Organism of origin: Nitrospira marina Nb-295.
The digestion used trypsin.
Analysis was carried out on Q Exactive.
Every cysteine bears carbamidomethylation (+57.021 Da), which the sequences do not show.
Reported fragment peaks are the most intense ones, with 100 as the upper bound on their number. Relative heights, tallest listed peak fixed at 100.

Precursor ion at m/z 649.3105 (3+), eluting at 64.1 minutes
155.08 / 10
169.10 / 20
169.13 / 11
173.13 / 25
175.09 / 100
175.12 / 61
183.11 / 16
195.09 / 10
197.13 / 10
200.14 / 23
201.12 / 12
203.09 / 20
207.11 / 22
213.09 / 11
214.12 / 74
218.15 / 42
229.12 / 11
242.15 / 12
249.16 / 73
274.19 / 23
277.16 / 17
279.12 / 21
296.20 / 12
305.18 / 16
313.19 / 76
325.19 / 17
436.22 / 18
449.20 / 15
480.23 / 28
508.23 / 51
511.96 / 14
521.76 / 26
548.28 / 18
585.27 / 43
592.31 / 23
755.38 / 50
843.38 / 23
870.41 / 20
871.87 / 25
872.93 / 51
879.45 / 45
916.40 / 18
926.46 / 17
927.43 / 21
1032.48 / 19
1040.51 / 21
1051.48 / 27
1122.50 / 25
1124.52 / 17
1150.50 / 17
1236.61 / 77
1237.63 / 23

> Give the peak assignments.
218.15 (y2+), 305.18 (y3+), 436.22 (y4+), 592.31 (y6+), 755.38 (y7+), 870.41 (y8+), 927.43 (y9+), 1040.51 (y10+), 203.09 (b2+), 200.14 (y2-H2O+), 201.12 (y2-NH3+), 175.09 (a2+)

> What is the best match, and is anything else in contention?
AMGGQQHPVLGN(+0.98)YGVMSAK
P(correct): 0.99

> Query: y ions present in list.
y2, y3, y4, y6, y7, y8, y9 and y10.

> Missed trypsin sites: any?
None were missed.

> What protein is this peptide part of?
Cytochrome ubiquinol oxidase subunit I (NITMOv2_3643, A0A0K2GGF2, Nitrospira moscoviensis), residues 411 to 429 (not unique: other genes encoding it, 2).

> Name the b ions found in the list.
b2.